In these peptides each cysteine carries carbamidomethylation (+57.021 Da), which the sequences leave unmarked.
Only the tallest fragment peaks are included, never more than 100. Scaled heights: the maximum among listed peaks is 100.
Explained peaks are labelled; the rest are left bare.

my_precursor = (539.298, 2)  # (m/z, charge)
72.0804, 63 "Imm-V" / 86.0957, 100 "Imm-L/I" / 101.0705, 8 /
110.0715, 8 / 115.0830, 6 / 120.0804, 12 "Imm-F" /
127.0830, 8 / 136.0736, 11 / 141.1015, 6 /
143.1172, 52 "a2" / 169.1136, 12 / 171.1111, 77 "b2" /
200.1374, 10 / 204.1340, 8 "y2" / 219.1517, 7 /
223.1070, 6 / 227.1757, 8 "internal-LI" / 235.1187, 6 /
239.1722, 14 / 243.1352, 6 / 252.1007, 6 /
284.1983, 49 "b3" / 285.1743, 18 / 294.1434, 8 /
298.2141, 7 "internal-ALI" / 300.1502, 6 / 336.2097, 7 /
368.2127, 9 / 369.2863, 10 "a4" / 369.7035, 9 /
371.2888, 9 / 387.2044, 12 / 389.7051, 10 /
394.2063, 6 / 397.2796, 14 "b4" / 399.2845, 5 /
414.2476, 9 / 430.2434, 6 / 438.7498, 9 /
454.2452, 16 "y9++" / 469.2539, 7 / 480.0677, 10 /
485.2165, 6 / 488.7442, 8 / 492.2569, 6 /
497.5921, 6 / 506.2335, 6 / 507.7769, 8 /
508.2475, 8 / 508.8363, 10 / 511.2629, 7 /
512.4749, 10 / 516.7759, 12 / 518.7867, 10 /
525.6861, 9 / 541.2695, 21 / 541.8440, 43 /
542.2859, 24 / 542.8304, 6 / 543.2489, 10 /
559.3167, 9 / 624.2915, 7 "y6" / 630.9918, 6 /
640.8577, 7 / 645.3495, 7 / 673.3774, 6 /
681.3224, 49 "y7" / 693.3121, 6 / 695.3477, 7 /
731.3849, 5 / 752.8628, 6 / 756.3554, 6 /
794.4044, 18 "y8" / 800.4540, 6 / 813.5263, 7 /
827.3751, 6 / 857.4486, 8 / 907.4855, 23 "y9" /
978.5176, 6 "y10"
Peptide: VALIGGFSEGK (very high)
PTMs: none
Molecular formula: C49H80N12O15
Explained intensity: 48%
Bonds covered: 6 of 10
Organism: Pseudomonas taiwanensis
Measured neutral mass: 1076.581 Da

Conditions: The sample was sourced from Pseudomonas taiwanensis. Proteins were digested with trypsin. Acquired on 6550 iFunnel Q-TOF LC/MS.